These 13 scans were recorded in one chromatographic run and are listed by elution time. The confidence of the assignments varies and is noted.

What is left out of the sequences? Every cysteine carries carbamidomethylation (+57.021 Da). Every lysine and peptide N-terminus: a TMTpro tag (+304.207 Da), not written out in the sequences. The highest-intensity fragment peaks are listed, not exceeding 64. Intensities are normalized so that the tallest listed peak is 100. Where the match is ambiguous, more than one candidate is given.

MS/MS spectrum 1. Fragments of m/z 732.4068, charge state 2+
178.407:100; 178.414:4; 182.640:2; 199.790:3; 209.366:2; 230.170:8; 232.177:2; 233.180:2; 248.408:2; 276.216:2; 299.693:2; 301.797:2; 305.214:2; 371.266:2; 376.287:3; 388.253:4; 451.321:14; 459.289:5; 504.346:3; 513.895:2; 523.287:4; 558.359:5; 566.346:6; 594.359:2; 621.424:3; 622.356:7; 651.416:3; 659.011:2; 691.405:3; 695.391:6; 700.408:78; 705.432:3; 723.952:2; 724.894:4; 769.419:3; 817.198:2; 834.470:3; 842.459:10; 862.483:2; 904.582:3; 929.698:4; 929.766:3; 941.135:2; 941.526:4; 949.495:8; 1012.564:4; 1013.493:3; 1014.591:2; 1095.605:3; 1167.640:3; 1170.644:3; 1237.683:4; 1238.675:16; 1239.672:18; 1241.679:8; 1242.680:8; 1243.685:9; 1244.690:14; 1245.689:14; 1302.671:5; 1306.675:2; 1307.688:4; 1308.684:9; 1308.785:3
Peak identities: y1 +K 451.321; y2 +D 566.346; y3 +E 695.391; y4 +F 842.459; y5 +V 941.526; y6 +A 1012.564; b2 +M(ox)A 523.287; b3 +V 622.356; b4 +F 769.419; b6 +ED 1013.493; b2-CH4SO 459.289; b3-CH4SO 558.359; b5-CH4SO 834.470; b6-CH4SO 949.495; a3 594.359; precursor-CH4SO^2 700.408; intact tag 305.214
Best hit: M(ox)AVFEDK
Confidence in the match: 90%
PTMs: oxidation on M1; Protein's organism: Homo sapiens

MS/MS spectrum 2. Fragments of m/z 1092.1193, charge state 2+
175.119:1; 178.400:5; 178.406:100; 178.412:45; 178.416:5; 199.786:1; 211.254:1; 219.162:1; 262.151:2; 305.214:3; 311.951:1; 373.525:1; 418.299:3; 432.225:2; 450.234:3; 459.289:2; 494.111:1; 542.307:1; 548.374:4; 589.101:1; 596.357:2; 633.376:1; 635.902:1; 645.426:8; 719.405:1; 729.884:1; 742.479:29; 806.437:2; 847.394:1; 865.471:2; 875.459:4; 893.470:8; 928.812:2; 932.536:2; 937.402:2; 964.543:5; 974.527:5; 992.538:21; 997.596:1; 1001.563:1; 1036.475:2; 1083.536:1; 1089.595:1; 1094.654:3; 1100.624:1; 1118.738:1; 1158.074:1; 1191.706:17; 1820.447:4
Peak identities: y2 +PK 548.374; y3 +P 645.426; y4 +P 742.479; y7 +PSA 997.596; y8 +P 1094.654; y9 +P 1191.706; y9^2 596.357; b2 +PG 459.289; b4 +PY 719.405; b5 +S 806.437; b6 +S 893.470; b7 +V 992.538; b8 +P 1089.595; b6-H2O 875.459; b7-H2O 974.527; a6 865.471; a7 964.543; int. PPPSA 450.234; intact tag 305.214
Best hit: PGPYSSVPPPSAPPPK
Confidence in the match: 99%
PTMs: only the fixed ones; Protein's organism: Homo sapiens

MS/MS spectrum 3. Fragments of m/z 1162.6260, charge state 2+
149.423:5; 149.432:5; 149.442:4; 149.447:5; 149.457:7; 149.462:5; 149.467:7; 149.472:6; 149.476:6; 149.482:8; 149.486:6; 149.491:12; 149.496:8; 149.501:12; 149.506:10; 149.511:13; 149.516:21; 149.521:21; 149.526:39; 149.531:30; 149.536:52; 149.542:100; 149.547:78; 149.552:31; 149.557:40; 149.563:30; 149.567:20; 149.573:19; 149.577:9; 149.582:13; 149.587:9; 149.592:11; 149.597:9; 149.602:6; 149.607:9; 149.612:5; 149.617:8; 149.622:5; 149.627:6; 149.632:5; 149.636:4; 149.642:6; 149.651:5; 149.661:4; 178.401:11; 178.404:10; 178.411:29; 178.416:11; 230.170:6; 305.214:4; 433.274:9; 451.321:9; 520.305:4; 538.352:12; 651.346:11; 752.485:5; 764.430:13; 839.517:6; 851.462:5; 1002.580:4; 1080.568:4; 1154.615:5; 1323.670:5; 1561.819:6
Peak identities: y1 +K 451.321; y2 +S 538.352; y4 +TL 752.485; y5 +S 839.517; y6 +Y 1002.580; b1 +Q 433.274; b2 +S 520.305; b3 +M 651.346; b4 +I 764.430; b5 +S 851.462; b7 +TQ 1080.568; intact tag 305.214
Best hit: QSMISTQNQYSTLSK
Confidence in the match: 90%
PTMs: only the fixed ones; Protein's organism: Homo sapiens

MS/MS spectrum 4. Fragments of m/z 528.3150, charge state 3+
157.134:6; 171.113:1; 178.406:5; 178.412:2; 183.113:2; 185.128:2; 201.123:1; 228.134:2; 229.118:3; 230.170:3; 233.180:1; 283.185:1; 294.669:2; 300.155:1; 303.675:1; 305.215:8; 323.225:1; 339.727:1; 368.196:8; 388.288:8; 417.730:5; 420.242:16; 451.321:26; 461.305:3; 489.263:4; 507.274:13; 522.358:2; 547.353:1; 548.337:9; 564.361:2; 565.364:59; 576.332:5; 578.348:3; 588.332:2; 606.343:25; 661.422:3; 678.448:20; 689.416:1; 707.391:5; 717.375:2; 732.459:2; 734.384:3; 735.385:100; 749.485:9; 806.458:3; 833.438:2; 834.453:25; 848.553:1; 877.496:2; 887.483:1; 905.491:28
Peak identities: y1 +K 451.321; y2 +N 565.364; y2^2 283.185; y3 +L 678.448; y3^2 339.727; y4 +A 749.485; y5 +V 848.553; b1 +N(deam) 420.242; b2 +S 507.274; b3 +V 606.343; b4 +E 735.385; b5 +V 834.453; b6 +A 905.491; y2-H2O 547.353; y2-NH3 548.337; y3-NH3 661.422; y4-NH3 732.459; b2-H2O 489.263; b3-H2O 588.332; b4-H2O 717.375; b6-H2O 887.483; a3 578.348; a4 707.391; a5 806.458; a6 877.496; int. AL-CO 157.134; int. VA 171.113; int. AL 185.128; int. VE-CO 201.123; int. LN 228.134; int. VE 229.118; int. EVA 300.155; intact tag 305.215
Best hit: N(deam)SVEVALNK
Confidence in the match: 99%
PTMs: deamidation on N1; Protein's organism: Homo sapiens

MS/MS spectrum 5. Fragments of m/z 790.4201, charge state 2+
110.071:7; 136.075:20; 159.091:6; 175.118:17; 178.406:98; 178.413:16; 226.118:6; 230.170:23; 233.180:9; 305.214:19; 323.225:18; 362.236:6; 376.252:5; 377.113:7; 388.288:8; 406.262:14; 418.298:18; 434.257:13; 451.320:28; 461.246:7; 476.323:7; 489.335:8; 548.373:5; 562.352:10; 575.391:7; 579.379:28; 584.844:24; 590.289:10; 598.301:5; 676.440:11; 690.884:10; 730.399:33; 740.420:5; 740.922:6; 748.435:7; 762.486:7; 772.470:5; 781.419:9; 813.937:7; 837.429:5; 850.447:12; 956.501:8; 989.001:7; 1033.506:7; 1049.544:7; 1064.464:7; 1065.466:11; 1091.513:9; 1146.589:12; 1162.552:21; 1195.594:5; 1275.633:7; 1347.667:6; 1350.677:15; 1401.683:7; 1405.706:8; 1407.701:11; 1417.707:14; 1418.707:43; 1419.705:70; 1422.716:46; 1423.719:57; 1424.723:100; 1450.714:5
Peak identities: y1 +R 175.118; y4 +QAS 461.246; y5 +E 590.289; y9 1091.513; y10 +A 1162.552; b1 +L 418.298; b2 +A 489.335; b4 +MQ 748.435; precursor-H2O^2 781.419; intact tag 305.214
Best hit: LAMQLEEQASR
Confidence in the match: 65%
Competing matches: ELSTDAQWGIR, 5%; none of these, 30%
Another sequence also explains some of the peaks.

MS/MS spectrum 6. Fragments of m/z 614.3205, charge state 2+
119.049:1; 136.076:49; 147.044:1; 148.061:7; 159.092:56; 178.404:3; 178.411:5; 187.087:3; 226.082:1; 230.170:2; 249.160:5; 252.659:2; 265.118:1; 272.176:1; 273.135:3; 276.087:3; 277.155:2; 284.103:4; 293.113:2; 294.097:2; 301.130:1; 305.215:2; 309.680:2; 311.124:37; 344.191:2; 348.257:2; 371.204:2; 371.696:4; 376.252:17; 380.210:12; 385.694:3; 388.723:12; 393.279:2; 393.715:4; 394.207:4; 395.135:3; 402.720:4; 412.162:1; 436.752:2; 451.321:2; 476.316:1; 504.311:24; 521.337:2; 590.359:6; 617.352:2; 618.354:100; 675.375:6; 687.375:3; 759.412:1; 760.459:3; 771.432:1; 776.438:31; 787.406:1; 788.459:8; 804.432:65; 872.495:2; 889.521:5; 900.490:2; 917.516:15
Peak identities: y1 +E 148.061; y2 +Y 311.124; b1 +A 376.252; b2 +Q 504.311; b3 +N 618.354; b4 +W 804.432; b5 +I 917.516; y2-H2O 293.113; b4-NH3 787.406; b5-NH3 900.490; a1 348.257; a2 476.316; a3 590.359; a4 776.438; a5 889.521; int. IY-CO 249.160; int. NW-CO 273.135; int. IY 277.155; int. NW 301.130; immonium Y 136.076; immonium W 159.092; intact tag 305.215
Best hit: AQNWIYE
Confidence in the match: 99%
PTMs: only the fixed ones; Protein's organism: Homo sapiens

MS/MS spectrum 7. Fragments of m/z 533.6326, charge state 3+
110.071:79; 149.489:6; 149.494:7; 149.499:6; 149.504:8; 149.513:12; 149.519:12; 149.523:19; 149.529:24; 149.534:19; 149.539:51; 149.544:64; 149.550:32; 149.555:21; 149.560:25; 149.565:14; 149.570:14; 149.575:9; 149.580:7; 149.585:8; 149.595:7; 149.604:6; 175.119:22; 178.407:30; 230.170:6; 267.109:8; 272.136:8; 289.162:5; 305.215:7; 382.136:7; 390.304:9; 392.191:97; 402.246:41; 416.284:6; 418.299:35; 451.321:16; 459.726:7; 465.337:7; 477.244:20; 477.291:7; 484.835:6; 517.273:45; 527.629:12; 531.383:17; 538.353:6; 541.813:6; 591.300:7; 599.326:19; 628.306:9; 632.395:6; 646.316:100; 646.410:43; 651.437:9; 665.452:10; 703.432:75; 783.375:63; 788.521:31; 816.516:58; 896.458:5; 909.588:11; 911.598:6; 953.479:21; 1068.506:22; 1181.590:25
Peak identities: y1 +R 175.119; y2 +N 289.162; y3 +L 402.246; y4 +D 517.273; y5 +E 646.316; y6 +H 783.375; y6^2 392.191; y7 +L 896.458; y8 +G 953.479; y8^2 477.244; y9 +D 1068.506; y10 +L 1181.590; y10^2 591.300; b1 +L 418.299; b2 +L 531.383; b3 +D 646.410; b4 +G 703.432; b5 +L 816.516; b6^2 +H 477.291; b7^2 +E 541.813; b8^2 +D 599.326; y2-NH3 272.136; y5-H2O 628.306; a1 390.304; a5 788.521; precursor-H2O^3 527.629; int. HE 267.109; int. HED 382.136; immonium H 110.071; intact tag 305.215
Best hit: LLDGLHEDLNR
Confidence in the match: 99%
PTMs: only the fixed ones

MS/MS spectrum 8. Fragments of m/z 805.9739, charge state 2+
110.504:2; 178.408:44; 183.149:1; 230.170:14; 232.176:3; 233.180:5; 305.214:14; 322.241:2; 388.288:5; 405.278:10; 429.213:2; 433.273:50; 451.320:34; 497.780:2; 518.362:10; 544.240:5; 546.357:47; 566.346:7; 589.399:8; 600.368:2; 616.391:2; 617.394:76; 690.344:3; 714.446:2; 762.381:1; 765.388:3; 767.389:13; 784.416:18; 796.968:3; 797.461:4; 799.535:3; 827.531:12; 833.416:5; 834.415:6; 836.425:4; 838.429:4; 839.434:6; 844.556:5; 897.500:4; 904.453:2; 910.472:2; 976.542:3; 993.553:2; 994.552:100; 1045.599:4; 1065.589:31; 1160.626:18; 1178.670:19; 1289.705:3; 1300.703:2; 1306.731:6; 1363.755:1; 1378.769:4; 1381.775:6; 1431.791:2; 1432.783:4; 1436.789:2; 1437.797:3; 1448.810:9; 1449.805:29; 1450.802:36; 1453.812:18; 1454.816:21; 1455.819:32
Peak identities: y1 +K 451.320; y2 +D 566.346; y3 +W(diox) 784.416; y4 +I 897.500; y5 +P 994.552; y5^2 497.780; y6 +A 1065.589; y7 +L 1178.670; b1 +Q 433.273; b2 +L 546.357; b3 +A 617.394; b4 +P 714.446; b5 +I 827.531; b6 +W(diox) 1045.599; b7 +D 1160.626; y3-NH3 767.389; y5-H2O 976.542; b3-NH3 600.368; a1 405.278; a2 518.362; a3 589.399; a5 799.535; precursor-H2O^2 796.968; precursor-NH3^2 797.461; int. PIW(diox) 429.213; int. PIW(diox)D 544.240; intact tag 305.214
Best hit: QLAPIW(diox)DK
Confidence in the match: 90%
PTMs: dioxidation on W6; Protein's organism: Homo sapiens

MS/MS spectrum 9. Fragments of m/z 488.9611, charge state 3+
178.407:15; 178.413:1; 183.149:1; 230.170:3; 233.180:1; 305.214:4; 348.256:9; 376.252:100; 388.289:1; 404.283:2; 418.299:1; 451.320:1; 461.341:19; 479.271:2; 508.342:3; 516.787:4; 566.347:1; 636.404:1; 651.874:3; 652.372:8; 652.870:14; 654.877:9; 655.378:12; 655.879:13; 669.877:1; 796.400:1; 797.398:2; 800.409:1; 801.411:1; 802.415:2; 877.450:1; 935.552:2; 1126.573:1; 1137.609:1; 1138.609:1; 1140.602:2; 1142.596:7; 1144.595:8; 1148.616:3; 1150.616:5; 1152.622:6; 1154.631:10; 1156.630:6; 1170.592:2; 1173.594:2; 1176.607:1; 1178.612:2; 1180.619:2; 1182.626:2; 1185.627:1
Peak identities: y1 +K 451.320; y2 +G 508.342; b1 +A 376.252; b3 +IF 636.404; a1 348.256; a2 461.341; intact tag 305.214
Best hit: AIFLADGK with a sodium ion in place of a proton (+21.982 Da); the site is not settled
Confidence in the match: 90%
Protein's organism: Homo sapiens

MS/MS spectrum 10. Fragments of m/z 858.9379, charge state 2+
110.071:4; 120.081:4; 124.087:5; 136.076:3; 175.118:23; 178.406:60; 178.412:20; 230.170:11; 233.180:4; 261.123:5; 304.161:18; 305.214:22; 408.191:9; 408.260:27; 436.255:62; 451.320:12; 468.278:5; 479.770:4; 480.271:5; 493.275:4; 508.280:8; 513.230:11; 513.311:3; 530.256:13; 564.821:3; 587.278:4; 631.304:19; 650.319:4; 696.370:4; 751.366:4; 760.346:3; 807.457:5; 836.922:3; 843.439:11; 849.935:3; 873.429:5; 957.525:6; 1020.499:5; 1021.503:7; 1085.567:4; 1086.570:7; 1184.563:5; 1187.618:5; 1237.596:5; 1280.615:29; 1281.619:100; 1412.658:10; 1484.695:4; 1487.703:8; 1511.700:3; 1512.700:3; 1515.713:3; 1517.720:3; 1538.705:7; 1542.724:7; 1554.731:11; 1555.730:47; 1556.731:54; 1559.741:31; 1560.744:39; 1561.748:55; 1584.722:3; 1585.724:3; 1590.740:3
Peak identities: y1 +R 175.118; y2 +E 304.161; y4 +PE 530.256; y5 +T 631.304; y6 +E 760.346; y7 +I 873.429; y8 +F 1020.499; y10 +PY 1280.615; b1 +M 436.255; b3 +PY 696.370; b4 +F 843.439; b6 +IE 1085.567; y4-NH3 513.230; a1 408.260; int. PYF 408.191; int. PYFIE 650.319; int. PYFIET 751.366; immonium F 120.081; immonium Y 136.076; intact tag 305.214; y8 M+1 1021.503; b6 M+1 1086.570; y10 M+1 1281.619
Best hit: MPYFIETPEER at M+1
Confidence in the match: 99%
PTMs: only the fixed ones; Protein's organism: Homo sapiens

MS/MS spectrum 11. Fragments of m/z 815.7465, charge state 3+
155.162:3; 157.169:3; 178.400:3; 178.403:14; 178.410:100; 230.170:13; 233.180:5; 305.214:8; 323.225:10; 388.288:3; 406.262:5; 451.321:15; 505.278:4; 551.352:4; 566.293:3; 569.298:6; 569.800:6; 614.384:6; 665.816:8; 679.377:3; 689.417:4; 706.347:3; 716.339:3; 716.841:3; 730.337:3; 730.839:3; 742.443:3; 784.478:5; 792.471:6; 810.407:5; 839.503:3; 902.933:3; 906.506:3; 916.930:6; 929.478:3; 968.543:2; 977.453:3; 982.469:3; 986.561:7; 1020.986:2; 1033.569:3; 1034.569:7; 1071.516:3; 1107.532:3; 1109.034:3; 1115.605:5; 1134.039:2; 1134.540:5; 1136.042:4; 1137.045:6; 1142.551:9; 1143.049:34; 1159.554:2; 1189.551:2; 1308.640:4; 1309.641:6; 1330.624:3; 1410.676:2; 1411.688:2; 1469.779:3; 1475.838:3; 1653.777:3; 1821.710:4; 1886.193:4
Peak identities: y1 +K 451.321; y2 +Y 614.384; y3 +Q 742.443; y5 +PF 986.561; y6 +E 1115.605; y8 +GD(na) 1309.641; y9 +T 1410.676; y11 +NE 1653.777; b1 +T 406.262; b2 +C 566.293; b3 +L 679.377; b5 +LN 906.506; b9 1330.624; intact tag 305.214; y9 M+1 1411.688
Best hit: TCLLNETGDEPFQYK + a sodium ion in place of a proton (+21.982 Da) (site open)
Confidence in the match: 90%
Protein's organism: Homo sapiens

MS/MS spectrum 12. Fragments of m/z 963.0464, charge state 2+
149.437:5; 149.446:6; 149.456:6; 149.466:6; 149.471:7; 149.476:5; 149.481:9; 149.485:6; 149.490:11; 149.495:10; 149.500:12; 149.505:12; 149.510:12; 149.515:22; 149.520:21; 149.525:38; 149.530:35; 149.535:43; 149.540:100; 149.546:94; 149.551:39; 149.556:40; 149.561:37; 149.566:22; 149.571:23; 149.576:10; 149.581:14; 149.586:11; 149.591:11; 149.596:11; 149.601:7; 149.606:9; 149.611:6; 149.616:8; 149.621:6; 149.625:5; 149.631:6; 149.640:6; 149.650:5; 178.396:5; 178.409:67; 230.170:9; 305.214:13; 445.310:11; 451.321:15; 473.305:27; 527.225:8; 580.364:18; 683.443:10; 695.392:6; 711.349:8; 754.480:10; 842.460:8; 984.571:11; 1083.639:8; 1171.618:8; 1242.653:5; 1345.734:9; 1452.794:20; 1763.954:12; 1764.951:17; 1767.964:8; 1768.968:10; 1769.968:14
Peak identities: y1 +K 451.321; y2 +E 580.364; y3 +D 695.392; y4 +F 842.460; y7 +TEV 1171.618; y8 +A 1242.653; y10 +PL 1452.794; b2 +PA 473.305; b4 +PL 683.443; b5 +A 754.480; b7 +TE 984.571; b8 +V 1083.639; b10 +FD 1345.734; a2 445.310; intact tag 305.214
Best hit: PAPLATEVFDEK
Confidence in the match: 99%
PTMs: only the fixed ones; Protein's organism: Homo sapiens

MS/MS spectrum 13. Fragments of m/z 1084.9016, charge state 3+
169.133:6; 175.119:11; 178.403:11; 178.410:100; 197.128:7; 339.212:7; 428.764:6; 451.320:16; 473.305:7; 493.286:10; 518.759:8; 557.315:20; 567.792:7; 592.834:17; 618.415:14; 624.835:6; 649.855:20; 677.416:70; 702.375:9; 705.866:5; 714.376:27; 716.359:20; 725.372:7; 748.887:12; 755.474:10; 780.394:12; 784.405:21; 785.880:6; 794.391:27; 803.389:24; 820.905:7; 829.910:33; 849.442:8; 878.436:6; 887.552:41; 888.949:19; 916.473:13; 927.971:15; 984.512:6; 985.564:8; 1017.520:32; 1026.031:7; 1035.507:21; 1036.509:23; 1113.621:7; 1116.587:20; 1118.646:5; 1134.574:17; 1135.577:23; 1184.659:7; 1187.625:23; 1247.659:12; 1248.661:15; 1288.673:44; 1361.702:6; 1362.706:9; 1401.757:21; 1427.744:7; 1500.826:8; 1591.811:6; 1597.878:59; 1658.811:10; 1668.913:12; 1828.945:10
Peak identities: y1 +K 451.320; y3 +PE 677.416; y3^2 339.212; y5 +PL 887.552; b2 +PA 473.305; b5 +GGD 702.375; b6 +F 849.442; b8 +GE 1035.507; b9 +V 1134.574; b10 +L 1247.659; b11 +N 1361.702; b8 M+1 1036.509; b9 M+1 1135.577; b10 M+1 1248.661; b11 M+1 1362.706
Best hit: PAGGDFGEVLNSAANASATTTEPLPEK
Confidence in the match: 90%
PTMs: only the fixed ones; Protein's organism: Homo sapiens

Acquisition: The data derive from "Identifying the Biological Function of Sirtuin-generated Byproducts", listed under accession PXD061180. The sample is from Homo sapiens. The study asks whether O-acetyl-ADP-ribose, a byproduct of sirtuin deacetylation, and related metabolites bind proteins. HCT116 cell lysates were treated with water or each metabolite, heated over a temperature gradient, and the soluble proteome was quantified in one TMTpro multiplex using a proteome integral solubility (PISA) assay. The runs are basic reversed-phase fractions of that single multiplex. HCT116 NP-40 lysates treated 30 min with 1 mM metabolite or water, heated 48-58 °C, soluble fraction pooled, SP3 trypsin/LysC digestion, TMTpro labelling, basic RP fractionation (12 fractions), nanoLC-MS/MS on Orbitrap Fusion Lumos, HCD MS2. Sample details: strain: HCT116; material: cell lysate; extract: soluble fraction after 48-58 °C heat gradient; multiplexed treatments: water control, O-acetyl-ADP-ribose, ADP-ribose, nicotinamide, NAD, AMP (1 mM each). Proteins were proteolysed with trypsin. The instrument was Orbitrap Fusion Lumos, and the fragmentation method was HCD.